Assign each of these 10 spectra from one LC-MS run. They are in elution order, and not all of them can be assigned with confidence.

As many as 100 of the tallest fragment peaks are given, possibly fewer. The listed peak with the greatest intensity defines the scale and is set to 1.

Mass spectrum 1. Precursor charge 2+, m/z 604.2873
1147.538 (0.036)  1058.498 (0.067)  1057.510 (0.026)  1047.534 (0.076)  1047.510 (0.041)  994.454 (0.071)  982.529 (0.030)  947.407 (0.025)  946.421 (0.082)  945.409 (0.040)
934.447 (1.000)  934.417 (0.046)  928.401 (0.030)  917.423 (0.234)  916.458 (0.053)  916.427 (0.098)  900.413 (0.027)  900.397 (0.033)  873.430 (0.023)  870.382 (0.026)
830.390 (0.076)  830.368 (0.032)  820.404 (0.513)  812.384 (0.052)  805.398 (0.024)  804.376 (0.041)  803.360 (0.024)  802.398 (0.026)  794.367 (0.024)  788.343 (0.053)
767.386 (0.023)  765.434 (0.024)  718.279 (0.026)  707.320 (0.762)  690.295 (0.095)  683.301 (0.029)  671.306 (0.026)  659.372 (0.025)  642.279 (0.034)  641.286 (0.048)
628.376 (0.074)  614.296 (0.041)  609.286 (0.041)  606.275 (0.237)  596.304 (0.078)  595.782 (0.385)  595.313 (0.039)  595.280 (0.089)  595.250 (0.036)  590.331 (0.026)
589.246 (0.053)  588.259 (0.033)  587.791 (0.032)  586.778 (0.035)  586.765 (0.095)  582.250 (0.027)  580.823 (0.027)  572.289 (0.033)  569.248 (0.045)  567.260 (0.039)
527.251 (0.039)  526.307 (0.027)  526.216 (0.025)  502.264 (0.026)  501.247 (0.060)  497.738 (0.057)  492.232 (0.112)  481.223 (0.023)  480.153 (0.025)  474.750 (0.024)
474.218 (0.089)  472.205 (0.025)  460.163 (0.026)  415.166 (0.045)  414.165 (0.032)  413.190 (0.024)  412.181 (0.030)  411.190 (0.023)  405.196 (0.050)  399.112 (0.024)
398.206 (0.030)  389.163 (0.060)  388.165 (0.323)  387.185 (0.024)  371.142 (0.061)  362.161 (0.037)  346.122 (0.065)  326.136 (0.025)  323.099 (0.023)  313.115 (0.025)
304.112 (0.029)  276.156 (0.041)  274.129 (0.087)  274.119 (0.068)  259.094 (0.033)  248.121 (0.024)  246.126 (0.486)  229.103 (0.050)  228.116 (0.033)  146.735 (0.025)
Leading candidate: no confident match

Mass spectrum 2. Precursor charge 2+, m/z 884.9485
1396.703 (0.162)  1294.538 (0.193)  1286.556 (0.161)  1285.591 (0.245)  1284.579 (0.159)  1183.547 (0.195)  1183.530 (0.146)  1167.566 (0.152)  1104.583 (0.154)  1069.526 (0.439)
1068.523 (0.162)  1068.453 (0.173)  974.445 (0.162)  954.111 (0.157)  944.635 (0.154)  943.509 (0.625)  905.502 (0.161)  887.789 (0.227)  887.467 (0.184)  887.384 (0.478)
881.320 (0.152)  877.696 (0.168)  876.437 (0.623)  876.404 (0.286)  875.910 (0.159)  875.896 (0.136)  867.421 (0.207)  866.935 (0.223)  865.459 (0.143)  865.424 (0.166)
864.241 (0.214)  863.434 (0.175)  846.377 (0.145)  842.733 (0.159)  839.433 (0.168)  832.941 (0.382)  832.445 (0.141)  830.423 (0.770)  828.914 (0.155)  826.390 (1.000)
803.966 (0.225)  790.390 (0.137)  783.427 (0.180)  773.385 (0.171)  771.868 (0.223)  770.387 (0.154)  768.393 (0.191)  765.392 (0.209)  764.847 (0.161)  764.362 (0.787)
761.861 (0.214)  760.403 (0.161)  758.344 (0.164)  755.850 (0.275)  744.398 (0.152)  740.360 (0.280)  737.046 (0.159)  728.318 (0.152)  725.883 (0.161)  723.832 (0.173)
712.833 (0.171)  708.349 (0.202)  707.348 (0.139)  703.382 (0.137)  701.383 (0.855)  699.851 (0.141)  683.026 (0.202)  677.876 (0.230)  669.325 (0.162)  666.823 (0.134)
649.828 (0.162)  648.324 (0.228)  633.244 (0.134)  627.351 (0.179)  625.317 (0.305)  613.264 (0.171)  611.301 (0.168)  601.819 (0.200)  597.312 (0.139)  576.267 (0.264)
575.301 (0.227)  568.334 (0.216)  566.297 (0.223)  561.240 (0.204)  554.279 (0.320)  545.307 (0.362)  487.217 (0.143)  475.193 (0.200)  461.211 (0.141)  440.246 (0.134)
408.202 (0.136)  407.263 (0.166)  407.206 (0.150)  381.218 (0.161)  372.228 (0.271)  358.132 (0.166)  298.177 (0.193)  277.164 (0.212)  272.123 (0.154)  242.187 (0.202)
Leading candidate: LKDKTDEIS[Formyl]NAFMTK, 0.75; or LKDKTDEISNAFMT[Formyl]K, 0.10; or something unlisted, 0.15
Fragment annotation under the best match: 597.312 [y(5)], 826.390 [y(7)], 1068.523 [y(9)], 1183.530 [y(10)], 1284.579 [y(11)], 764.362 [y(13)^2], 242.187 [b(2)], 701.383 [b(6)], 830.423 [b(7)], 943.509 [b(8)], 755.850 [y(13)-NH3^2], 568.334 [b(5)-H2O], 407.206 [b(7)-NH3^2], 876.437 [parent-NH3^2], 1285.591 [y(11) isotope]

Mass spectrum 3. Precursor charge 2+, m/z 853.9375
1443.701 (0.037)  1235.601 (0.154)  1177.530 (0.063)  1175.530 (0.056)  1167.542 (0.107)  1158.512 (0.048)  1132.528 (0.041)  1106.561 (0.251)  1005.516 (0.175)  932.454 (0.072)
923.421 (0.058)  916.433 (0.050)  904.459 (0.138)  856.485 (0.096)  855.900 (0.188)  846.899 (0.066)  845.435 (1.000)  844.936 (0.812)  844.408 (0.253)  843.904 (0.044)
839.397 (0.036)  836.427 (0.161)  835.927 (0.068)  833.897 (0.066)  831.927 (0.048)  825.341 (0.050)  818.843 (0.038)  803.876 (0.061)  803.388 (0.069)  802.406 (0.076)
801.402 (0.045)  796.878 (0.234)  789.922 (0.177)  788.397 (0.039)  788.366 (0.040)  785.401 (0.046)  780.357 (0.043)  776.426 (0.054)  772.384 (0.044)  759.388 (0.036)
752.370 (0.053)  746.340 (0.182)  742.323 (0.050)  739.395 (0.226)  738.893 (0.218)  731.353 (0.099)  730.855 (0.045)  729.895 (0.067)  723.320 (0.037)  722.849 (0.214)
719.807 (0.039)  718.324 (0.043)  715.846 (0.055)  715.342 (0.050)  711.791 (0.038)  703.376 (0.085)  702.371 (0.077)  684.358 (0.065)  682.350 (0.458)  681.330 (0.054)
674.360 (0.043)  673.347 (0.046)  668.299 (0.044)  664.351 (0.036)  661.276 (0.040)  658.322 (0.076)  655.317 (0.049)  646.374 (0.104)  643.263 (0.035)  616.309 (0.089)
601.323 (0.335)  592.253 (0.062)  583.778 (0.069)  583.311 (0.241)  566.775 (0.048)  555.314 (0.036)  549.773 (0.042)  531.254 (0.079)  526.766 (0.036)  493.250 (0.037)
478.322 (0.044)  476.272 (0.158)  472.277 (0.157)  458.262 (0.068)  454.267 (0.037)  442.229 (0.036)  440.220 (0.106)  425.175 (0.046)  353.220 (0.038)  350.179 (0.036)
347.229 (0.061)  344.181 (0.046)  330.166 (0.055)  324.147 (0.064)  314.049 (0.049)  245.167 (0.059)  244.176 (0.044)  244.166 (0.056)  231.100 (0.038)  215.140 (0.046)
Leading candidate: not identified

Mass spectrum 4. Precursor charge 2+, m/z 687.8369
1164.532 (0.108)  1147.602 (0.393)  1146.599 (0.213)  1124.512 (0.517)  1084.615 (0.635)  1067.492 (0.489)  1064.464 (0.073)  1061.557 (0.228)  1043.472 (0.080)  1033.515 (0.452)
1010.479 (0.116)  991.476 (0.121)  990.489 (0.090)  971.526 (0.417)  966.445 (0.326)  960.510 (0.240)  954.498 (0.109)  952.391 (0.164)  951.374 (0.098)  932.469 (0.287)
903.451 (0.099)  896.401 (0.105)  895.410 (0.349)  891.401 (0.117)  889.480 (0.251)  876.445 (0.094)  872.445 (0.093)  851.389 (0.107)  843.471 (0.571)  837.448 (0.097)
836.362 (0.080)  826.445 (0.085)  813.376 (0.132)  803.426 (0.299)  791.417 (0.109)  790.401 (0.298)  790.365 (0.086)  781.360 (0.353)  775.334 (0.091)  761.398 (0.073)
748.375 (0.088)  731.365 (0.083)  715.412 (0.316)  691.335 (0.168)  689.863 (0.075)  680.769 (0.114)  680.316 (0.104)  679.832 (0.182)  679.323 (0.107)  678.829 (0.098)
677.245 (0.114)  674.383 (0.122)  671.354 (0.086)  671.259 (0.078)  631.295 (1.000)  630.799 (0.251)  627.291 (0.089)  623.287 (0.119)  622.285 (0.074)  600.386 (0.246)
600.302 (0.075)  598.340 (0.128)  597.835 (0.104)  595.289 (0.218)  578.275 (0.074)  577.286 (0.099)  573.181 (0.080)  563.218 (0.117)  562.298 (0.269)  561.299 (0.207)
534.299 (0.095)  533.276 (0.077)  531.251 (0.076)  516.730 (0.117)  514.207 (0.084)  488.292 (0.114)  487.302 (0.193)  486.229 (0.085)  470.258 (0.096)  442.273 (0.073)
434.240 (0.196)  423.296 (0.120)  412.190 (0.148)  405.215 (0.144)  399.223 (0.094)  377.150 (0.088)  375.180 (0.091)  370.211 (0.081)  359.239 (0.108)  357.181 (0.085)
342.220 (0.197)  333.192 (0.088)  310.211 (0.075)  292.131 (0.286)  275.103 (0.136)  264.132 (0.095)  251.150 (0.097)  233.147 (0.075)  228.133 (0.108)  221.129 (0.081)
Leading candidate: IHGD[Carbamidomethyl]FWQTWK, 0.55; or IH[Carbamidomethyl]GDFWQTWK, 0.15; or something unlisted, 0.30
Fragment annotation under the best match: 333.192 [y(2)], 434.240 [y(3)], 562.298 [y(4)], 748.375 [y(5)], 1067.492 [y(7)], 1124.512 [y(8)], 631.295 [y(9)^2], 251.150 [b(2)], 627.291 [b(5)], 813.376 [b(6)], 731.365 [y(5)-NH3], 622.285 [y(9)-H2O^2], 678.829 [parent-H2O^2], 679.323 [parent-NH3^2]

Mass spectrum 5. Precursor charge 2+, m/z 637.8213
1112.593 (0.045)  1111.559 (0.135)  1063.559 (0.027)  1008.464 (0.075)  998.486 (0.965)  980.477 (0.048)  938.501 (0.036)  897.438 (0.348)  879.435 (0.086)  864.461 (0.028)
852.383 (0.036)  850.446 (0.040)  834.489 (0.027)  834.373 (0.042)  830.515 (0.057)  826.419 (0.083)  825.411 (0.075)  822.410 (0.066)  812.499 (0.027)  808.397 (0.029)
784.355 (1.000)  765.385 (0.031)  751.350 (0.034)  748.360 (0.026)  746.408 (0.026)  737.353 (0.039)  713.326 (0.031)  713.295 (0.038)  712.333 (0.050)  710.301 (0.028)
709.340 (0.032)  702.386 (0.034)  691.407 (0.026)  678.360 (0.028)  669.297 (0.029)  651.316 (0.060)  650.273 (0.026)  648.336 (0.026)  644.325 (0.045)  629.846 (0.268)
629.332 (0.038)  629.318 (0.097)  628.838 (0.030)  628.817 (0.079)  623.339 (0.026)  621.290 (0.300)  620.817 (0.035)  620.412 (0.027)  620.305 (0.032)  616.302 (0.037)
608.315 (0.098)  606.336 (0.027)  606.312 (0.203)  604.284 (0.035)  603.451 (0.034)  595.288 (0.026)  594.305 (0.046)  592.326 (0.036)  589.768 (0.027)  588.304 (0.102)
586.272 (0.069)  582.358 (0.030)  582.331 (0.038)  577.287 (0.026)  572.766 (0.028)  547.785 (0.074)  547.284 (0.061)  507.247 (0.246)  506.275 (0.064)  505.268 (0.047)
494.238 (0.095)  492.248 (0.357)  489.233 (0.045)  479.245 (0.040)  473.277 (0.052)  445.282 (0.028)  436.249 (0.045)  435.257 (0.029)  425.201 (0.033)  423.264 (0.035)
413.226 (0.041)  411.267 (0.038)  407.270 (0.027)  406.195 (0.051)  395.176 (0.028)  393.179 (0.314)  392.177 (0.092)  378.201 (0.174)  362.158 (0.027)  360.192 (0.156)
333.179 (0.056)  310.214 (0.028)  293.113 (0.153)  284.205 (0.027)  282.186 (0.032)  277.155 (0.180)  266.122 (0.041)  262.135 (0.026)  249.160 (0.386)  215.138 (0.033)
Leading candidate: no confident match

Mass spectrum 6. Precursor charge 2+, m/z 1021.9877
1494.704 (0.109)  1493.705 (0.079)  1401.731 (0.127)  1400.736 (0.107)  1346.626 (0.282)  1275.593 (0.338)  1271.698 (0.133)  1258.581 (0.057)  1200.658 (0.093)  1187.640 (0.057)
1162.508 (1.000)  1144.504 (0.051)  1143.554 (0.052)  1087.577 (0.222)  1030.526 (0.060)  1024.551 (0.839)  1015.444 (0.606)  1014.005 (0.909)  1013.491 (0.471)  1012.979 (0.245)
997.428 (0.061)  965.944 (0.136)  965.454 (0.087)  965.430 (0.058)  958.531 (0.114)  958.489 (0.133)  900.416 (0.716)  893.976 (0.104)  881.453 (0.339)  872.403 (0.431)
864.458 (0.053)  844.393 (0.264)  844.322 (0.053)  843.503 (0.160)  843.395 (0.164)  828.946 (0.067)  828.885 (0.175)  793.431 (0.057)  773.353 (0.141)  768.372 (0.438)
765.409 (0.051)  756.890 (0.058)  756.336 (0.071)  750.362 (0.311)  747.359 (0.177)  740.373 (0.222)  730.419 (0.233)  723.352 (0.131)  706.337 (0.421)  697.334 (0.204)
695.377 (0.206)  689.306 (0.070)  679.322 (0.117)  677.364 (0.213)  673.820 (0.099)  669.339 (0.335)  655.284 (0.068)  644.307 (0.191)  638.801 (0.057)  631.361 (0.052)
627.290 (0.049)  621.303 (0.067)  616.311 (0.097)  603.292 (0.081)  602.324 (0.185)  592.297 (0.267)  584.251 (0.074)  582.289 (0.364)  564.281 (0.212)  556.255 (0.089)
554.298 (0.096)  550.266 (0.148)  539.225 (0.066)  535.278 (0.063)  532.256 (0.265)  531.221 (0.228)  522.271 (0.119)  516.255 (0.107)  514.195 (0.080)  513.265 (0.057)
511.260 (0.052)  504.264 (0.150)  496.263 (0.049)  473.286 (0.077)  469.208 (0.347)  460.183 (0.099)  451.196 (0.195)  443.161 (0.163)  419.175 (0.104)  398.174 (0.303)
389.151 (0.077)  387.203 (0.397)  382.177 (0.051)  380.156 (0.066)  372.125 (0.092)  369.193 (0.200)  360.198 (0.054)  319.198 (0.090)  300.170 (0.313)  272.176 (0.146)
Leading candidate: LWSYFAIFDGHNGTDTAK, 0.75; or something unlisted, 0.25
Fragment annotation: 319.198 [y(3)], 535.278 [y(5)], 592.297 [y(6)], 706.337 [y(7)], 843.395 [y(8)], 900.416 [y(9)], 1015.444 [y(10)], 1162.508 [y(11)], 1275.593 [y(12)], 1346.626 [y(13)], 673.820 [y(13)^2], 1493.705 [y(14)], 747.359 [y(14)^2], 828.885 [y(15)^2], 872.403 [y(16)^2], 965.454 [y(17)^2], 300.170 [b(2)], 387.203 [b(3)], 550.266 [b(4)], 697.334 [b(5)], 768.372 [b(6)], 881.453 [b(7)], 1143.554 [b(9)], 689.306 [y(7)-NH3], 997.428 [y(10)-H2O], 1144.504 [y(11)-H2O], 1258.581 [y(12)-NH3], 369.193 [b(3)-H2O], 532.256 [b(4)-H2O], 679.322 [b(5)-H2O], 750.362 [b(6)-H2O], 272.176 [a(2)], 522.271 [a(4)], 669.339 [a(5)], 740.373 [a(6)], 1012.979 [parent-H2O^2], 382.177 [internal YFA], 398.174 [internal SYF], 469.208 [internal SYFA], 584.251 [internal WSYF], 1494.704 [y(14) isotope]

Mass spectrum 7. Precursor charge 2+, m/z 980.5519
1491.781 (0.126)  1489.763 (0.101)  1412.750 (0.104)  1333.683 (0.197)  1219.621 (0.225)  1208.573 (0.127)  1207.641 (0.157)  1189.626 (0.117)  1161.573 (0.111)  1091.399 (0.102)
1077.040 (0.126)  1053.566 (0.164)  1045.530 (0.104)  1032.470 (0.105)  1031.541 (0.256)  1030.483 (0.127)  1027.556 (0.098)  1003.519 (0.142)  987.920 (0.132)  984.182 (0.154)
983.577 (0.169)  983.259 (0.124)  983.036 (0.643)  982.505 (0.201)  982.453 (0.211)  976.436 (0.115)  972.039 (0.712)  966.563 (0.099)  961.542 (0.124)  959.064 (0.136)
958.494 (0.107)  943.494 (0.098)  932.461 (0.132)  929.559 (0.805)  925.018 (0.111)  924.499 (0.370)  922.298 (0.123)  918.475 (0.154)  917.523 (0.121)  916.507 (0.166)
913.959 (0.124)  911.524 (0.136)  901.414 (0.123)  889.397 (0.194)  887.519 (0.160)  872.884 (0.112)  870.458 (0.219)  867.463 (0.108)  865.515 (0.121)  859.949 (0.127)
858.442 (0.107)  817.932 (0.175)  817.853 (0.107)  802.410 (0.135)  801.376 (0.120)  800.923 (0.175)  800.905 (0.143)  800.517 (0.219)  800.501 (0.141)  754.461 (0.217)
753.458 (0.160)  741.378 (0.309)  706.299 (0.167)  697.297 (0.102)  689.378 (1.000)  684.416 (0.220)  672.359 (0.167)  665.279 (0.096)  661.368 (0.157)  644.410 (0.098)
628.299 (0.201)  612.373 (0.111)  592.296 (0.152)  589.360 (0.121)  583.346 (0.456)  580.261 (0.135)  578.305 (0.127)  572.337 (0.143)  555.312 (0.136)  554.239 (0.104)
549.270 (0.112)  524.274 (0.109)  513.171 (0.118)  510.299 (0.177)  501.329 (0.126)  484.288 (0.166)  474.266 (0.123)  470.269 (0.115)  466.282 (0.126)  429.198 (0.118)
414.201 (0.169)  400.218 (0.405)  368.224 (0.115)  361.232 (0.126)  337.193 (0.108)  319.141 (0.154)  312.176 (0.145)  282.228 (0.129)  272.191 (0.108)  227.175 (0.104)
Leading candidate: LIVQEGIYDQ[Deamidated]VLSGLRR, 0.98
Fragment annotation: 501.329 [y(4)], 800.517 [y(7)], 929.559 [y(8)], 1207.641 [y(10)], 689.378 [y(12)^2], 817.932 [y(14)^2], 867.463 [y(15)^2], 227.175 [b(2)], 583.346 [b(5)], 753.458 [b(7)], 916.507 [b(8)], 1031.541 [b(9)], 684.416 [y(6)-NH3], 1027.556 [y(9)-NH3], 1189.626 [y(10)-H2O], 1489.763 [y(13)-NH3], 858.442 [y(15)-H2O^2], 972.039 [parent-NH3^2], 414.201 [internal VQEG]

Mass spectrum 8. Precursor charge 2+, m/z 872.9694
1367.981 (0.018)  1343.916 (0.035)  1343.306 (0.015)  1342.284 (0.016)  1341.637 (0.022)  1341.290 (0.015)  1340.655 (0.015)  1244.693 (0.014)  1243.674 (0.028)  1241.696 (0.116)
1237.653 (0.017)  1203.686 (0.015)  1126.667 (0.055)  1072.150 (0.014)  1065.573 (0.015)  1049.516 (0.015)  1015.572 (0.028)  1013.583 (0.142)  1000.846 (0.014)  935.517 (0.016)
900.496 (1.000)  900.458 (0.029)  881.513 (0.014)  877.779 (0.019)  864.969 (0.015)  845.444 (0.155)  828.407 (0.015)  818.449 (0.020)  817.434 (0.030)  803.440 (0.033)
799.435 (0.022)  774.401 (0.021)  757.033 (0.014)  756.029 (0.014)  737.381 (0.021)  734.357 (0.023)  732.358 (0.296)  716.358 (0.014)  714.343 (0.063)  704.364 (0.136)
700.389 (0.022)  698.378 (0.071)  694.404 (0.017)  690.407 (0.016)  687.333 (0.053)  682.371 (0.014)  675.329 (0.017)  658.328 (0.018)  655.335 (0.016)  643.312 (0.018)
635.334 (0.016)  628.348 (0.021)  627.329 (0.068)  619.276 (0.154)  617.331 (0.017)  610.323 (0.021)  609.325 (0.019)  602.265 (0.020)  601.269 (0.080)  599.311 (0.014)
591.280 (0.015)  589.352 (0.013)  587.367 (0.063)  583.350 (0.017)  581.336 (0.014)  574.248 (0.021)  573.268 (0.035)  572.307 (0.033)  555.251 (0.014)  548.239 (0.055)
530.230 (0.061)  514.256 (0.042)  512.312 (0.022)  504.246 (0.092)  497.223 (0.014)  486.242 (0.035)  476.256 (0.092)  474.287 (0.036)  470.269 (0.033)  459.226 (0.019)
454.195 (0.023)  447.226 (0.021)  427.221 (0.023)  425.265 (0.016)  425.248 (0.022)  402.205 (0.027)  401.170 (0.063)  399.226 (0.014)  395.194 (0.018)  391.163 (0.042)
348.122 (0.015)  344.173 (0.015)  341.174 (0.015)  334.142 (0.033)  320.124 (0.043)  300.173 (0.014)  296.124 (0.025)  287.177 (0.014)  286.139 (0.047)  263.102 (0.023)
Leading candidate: AFDGLDLIPSEILWR, 0.99
Fragment annotation: 474.287 [y(3)], 587.367 [y(4)], 803.440 [y(6)], 900.496 [y(7)], 1013.583 [y(8)], 1126.667 [y(9)], 1241.696 [y(10)], 334.142 [b(3)], 391.163 [b(4)], 504.246 [b(5)], 619.276 [b(6)], 732.358 [b(7)], 845.444 [b(8)], 344.173 [y(2)-NH3], 486.242 [b(5)-H2O], 601.269 [b(6)-H2O], 714.343 [b(7)-H2O], 476.256 [a(5)], 591.280 [a(6)], 704.364 [a(7)], 263.102 [internal FD], 286.139 [internal DGL], 300.173 [internal LW], 320.124 [internal FDG], 399.226 [internal GLDL], 401.170 [internal DGLD], 427.221 [internal IPSE]

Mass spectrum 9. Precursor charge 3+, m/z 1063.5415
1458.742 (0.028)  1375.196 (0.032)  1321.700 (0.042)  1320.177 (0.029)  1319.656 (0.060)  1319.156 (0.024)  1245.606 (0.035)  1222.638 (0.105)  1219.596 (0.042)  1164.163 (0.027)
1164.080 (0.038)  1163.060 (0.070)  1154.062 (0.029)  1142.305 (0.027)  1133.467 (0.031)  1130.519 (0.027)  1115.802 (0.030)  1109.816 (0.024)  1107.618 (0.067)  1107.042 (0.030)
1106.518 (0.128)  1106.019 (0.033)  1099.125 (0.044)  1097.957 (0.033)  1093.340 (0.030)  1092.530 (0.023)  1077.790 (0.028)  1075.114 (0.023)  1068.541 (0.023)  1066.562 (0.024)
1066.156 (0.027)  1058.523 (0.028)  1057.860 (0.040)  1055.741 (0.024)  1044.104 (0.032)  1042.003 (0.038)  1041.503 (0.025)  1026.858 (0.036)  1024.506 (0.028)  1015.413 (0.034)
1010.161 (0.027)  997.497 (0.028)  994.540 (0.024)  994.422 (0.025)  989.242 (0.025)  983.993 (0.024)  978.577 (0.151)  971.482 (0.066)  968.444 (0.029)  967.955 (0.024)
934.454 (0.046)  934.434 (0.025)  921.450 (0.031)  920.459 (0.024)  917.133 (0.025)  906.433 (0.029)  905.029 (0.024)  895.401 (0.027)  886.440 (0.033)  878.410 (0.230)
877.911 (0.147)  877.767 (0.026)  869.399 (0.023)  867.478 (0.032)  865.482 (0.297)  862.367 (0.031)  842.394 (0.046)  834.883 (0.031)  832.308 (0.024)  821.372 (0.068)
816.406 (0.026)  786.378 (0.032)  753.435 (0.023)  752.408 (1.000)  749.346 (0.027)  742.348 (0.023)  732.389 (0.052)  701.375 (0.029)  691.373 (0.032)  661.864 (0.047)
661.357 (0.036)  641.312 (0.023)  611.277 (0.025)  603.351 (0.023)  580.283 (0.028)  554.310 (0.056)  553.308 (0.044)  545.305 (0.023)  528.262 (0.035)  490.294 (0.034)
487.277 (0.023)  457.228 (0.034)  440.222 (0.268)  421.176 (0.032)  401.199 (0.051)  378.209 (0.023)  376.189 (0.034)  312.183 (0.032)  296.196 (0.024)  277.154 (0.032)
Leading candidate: IYYVFDELC[Propionamide]HISEAIVDELIPTIEHR, 0.35; or something unlisted, 0.65
Fragment annotation: 312.183 [y(2)], 554.310 [y(4)], 752.408 [y(6)], 865.482 [y(7)], 978.577 [y(8)], 1107.618 [y(9)], 1222.638 [y(10)], 1321.700 [y(11)], 661.357 [y(11)^2], 1375.196 [y(23)^2], 917.133 [y(23)^3], 277.154 [b(2)], 440.222 [b(3)], 842.394 [b(13)^2], 877.911 [b(14)^2], 934.454 [b(15)^2], 983.993 [b(16)^2], 1041.503 [b(17)^2], 1106.019 [b(18)^2], 545.305 [y(9)-H2O^2], 1057.860 [parent-NH3^3], 457.228 [internal IVDE], 661.864 [y(11)^2 isotope], 878.410 [b(14)^2 isotope], 1042.003 [b(17)^2 isotope]

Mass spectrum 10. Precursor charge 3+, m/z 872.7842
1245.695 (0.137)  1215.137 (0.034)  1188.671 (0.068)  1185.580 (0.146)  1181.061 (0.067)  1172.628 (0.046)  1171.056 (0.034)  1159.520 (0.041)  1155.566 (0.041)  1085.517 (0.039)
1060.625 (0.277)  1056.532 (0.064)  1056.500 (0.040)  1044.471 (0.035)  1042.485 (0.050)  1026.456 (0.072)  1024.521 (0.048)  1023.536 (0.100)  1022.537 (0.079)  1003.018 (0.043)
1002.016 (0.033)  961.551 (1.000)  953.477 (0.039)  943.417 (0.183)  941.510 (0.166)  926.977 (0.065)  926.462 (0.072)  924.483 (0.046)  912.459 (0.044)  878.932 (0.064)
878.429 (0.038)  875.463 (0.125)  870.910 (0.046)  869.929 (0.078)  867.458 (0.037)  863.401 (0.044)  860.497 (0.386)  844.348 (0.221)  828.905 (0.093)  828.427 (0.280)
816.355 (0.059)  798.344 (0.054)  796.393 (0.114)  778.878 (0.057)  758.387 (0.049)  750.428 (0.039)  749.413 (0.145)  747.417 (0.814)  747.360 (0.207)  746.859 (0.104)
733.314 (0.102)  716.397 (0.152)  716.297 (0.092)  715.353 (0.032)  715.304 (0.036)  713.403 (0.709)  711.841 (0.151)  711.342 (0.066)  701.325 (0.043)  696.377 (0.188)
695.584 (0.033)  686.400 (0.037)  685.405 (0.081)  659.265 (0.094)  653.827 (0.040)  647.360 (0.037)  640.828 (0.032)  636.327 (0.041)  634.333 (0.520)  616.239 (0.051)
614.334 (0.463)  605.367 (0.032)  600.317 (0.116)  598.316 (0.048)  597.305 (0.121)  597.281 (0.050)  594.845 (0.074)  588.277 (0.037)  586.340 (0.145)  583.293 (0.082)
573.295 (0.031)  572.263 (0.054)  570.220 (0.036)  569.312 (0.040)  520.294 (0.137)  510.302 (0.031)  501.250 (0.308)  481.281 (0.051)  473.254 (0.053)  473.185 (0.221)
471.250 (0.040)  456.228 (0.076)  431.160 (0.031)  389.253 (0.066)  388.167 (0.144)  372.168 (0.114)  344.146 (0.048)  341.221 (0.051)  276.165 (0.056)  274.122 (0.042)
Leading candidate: no peptide assigned

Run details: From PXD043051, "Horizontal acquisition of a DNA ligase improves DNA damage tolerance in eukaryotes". The biological material was derived from Adineta vaga. Experimental condition: material: whole animal soluble protein extract. The peptides result from digestion with trypsin. Source instrument: timsTOF Pro.